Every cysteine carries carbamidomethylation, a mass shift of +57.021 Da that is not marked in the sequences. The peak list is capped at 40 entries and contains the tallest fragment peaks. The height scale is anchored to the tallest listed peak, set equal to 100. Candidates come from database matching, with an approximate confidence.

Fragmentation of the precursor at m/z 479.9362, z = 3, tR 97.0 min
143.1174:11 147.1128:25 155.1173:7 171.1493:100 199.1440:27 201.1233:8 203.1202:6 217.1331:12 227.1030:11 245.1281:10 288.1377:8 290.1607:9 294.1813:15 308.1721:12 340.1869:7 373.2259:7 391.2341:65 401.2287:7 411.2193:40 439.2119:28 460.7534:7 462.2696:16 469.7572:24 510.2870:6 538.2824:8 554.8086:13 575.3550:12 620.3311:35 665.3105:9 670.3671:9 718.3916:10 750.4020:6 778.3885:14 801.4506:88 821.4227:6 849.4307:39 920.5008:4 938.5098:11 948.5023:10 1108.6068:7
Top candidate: VVMGLHPEIAPFK (almost certain)
Modifications: none
Molecular formula: C68H108N16O16S
Calculated mass: 1436.7850 Da
Share of listed intensity explained: 74%
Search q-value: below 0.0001
Source protein: Glycine--tRNA ligase (glyQS, Q6MNT9)
Location: 338-350
Organism: Bdellovibrio bacteriovorus
Precursor neutral mass: 1436.787 Da
Fragment matches: y1 (147.11), a2 (171.15), b2 (199.14), int. PF-CO (217.13), int. PE (227.10), int. PF (245.13), int. VMG (288.14), y2 (294.18), int. GLH (308.17), int. PEI (340.19), y3-H2O (373.23), y3 (391.23), y7++ (401.23), int. MGLH (439.21), y8-H2O++ (460.75), y4 (462.27), y8++ (469.76), y10++ (554.81), y5 (575.36), y11++ (620.33), y7 (801.45), y8-H2O (920.50), y8 (938.51), y10 (1108.61)

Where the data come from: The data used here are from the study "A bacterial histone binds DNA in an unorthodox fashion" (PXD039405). Recorded for this sample: organism: Bdellovibrio bacteriovorus; material: cells; extract: whole cell extract; method: Q Exactive, HCD, 120 min gradient. Proteins were subjected to digestion with trypsin. The peptide ions were fragmented by HCD.